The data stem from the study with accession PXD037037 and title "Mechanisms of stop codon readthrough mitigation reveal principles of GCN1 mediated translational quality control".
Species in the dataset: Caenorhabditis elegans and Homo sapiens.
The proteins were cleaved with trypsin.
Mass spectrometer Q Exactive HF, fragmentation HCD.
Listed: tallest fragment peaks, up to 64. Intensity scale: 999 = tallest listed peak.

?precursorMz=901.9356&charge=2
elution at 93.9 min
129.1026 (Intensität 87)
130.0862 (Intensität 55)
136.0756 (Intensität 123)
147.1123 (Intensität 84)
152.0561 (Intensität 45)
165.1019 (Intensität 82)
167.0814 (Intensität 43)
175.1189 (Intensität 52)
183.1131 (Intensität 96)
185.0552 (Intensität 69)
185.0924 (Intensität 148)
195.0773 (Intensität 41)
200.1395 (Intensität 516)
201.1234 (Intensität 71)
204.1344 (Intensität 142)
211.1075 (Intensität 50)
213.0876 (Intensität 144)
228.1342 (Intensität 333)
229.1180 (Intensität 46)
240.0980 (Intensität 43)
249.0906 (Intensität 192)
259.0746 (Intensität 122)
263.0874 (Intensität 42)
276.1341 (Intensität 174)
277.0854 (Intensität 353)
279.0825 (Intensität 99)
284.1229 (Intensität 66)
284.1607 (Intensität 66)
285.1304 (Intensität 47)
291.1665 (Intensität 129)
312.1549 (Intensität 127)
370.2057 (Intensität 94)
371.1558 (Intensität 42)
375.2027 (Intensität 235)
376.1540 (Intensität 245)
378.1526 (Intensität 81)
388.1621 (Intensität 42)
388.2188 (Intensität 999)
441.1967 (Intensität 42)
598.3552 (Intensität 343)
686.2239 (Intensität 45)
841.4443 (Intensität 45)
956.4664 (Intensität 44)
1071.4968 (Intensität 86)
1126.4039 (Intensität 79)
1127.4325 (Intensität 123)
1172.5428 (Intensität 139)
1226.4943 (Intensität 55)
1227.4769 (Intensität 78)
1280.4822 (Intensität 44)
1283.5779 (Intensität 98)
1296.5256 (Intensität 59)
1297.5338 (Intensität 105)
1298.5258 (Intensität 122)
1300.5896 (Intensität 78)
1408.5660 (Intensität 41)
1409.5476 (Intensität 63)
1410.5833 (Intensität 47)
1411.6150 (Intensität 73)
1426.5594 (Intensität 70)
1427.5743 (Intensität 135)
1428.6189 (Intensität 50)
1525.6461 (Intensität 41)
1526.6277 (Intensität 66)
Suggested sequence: NLFQQTDDNEPLPSGK (prob. 0.99)
Mods: none | Monoisotopic mass: 1801.8483 Da | Precursor mass error: +4.7 ppm | Intensity explained: 52% | Backbone bonds with an ion: 12 of 15 | Protein's organism: Caenorhabditis elegans | Neutral mass: 1801.857 Da | Order not fixed by the main ion series: N1-L2, N9-E10, P11-L12
Fragment annotation:
129.1026 (Intensität 87) y1-H2O
130.0862 (Intensität 55) y1-NH3
136.0756 (Intensität 123) ?
147.1123 (Intensität 84) y1
152.0561 (Intensität 45) ?
165.1019 (Intensität 82) ?
167.0814 (Intensität 43) PS-H2O internal
175.1189 (Intensität 52) ?
183.1131 (Intensität 96) ?
185.0552 (Intensität 69) ?
185.0924 (Intensität 148) PS internal
195.0773 (Intensität 41) ?
200.1395 (Intensität 516) a2
201.1234 (Intensität 71) ?
204.1344 (Intensität 142) y2
211.1075 (Intensität 50) b2-NH3
213.0876 (Intensität 144) ?
228.1342 (Intensität 333) b2
229.1180 (Intensität 46) ?
240.0980 (Intensität 43) ?
249.0906 (Intensität 192) ?
259.0746 (Intensität 122) ?
263.0874 (Intensität 42) ?
276.1341 (Intensität 174) FQ internal
277.0854 (Intensität 353) ?
279.0825 (Intensität 99) ?
284.1229 (Intensität 66) ?
284.1607 (Intensität 66) ?
285.1304 (Intensität 47) ?
291.1665 (Intensität 129) y3
312.1549 (Intensität 127) ?
370.2057 (Intensität 94) y4-H2O
371.1558 (Intensität 42) ?
375.2027 (Intensität 235) b3
376.1540 (Intensität 245) ?
378.1526 (Intensität 81) ?
388.1621 (Intensität 42) ?
388.2188 (Intensität 999) y4
441.1967 (Intensität 42) ?
598.3552 (Intensität 343) y6
686.2239 (Intensität 45) ?
841.4443 (Intensität 45) y8
956.4664 (Intensität 44) y9
1071.4968 (Intensität 86) y10
1126.4039 (Intensität 79) ?
1127.4325 (Intensität 123) ?
1172.5428 (Intensität 139) y11
1226.4943 (Intensität 55) ?
1227.4769 (Intensität 78) ?
1280.4822 (Intensität 44) ?
1283.5779 (Intensität 98) y12-NH3
1296.5256 (Intensität 59) ?
1297.5338 (Intensität 105) ?
1298.5258 (Intensität 122) ?
1300.5896 (Intensität 78) y12
1408.5660 (Intensität 41) ?
1409.5476 (Intensität 63) ?
1410.5833 (Intensität 47) ?
1411.6150 (Intensität 73) ?
1426.5594 (Intensität 70) ?
1427.5743 (Intensität 135) ?
1428.6189 (Intensität 50) ?
1525.6461 (Intensität 41) ?
1526.6277 (Intensität 66) ?